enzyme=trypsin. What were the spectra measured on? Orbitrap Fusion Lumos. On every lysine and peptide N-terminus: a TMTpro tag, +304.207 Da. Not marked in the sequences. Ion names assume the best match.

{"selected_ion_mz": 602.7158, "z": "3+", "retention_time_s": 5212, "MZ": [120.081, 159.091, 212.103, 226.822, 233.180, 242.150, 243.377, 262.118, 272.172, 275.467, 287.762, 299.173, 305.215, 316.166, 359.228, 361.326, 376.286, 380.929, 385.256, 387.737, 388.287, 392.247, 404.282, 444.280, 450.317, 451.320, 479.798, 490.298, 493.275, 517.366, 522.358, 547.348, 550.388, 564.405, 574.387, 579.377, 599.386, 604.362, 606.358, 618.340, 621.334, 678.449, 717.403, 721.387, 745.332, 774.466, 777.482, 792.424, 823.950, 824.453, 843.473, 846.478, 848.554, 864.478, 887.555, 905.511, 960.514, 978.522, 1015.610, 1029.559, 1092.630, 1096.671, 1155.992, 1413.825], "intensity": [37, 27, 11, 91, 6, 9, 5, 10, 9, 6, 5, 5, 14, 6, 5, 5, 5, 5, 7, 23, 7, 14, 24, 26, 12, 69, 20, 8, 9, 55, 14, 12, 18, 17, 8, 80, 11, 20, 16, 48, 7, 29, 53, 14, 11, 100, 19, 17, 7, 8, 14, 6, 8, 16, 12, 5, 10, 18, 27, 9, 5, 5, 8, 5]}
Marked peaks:
mz,ion
774.466,b5+
579.377,y3+
451.320,y1+
678.449,y4+
1015.610,b8+
604.362,b3+
305.215,cleaved tag
522.358,y2+
887.555,b6+
242.150,internal GIA
848.554,y6+
299.173,internal GIAG
Top hit: GEILGIAGLVGAK, 99%
Calculated mass: 1805.1272 Da; Share of listed intensity explained: 32%; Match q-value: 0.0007; Stretches of unproven order: G1-I3, L4-G5